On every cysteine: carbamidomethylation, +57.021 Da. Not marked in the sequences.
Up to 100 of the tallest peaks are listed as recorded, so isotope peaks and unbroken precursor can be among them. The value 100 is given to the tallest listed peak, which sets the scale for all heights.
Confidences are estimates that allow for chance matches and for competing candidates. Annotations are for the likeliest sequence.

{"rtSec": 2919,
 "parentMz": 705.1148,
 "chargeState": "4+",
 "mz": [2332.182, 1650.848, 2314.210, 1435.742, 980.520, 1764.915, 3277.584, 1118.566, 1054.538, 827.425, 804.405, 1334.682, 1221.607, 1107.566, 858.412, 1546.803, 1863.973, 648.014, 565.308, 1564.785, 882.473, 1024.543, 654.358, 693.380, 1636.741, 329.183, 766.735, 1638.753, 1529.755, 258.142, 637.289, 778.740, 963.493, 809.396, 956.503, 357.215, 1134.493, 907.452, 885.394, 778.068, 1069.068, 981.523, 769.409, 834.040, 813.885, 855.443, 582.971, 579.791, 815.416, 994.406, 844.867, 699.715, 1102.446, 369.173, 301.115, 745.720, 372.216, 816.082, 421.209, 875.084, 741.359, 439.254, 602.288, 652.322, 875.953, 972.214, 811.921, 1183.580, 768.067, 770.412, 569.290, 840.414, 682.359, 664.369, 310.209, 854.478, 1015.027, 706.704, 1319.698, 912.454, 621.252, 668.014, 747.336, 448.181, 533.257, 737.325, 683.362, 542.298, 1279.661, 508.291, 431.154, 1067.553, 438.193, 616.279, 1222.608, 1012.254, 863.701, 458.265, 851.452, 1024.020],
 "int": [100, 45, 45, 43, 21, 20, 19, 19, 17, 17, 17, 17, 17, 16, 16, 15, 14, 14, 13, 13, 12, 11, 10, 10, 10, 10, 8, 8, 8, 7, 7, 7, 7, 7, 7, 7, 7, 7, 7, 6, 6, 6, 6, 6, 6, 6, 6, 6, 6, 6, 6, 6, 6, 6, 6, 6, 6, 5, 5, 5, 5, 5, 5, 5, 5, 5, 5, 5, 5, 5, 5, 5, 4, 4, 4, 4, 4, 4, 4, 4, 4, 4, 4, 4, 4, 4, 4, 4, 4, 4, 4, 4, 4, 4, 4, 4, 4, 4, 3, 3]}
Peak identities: [(565.308, "y5"), (1107.566, "y10"), (1221.607, "y11 +N"), (1334.682, "y12 +I"), (1435.742, "y13 +T"), (1650.848, "y15 +SQ"), (882.473, "y16^2+ +I"), (980.520, "y18^2+ +PV"), (1024.020, "y19^2+ +S"), (1067.553, "y20^2+ +S"), (745.720, "y21^3+ +T"), (2332.182, "y22 +P"), (778.068, "y22^3+"), (683.362, "y26^4+"), (258.142, "b3 +SVA"), (357.215, "b4 +V"), (858.412, "b9"), (1054.538, "b11 +PV"), (1546.803, "y14-NH3"), (1015.027, "y19-H2O^2+"), (2314.210, "y22-H2O"), (840.414, "b9-H2O"), (1118.566, "b22-NH3^2+"), (310.209, "internal PVI"), (569.290, "internal PTSSPV"), (1222.608, "y11 13C")]
Best candidate: SVAVEPTSSPVISQTINGEEVKPSPHK [98%]
Chemical formula: C122H201N33O43 | Calculated monoisotopic mass: 2816.4556 Da | Precursor mass error: -9.0 ppm | Backbone bonds with an ion: 15 of 26 | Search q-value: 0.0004 | Order taken from the database: V2-A3, P10-V11, S13-Q14, G18-K22, P23-K27

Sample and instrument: The digestion used trypsin. Mass spectrometer used: timsTOF Pro.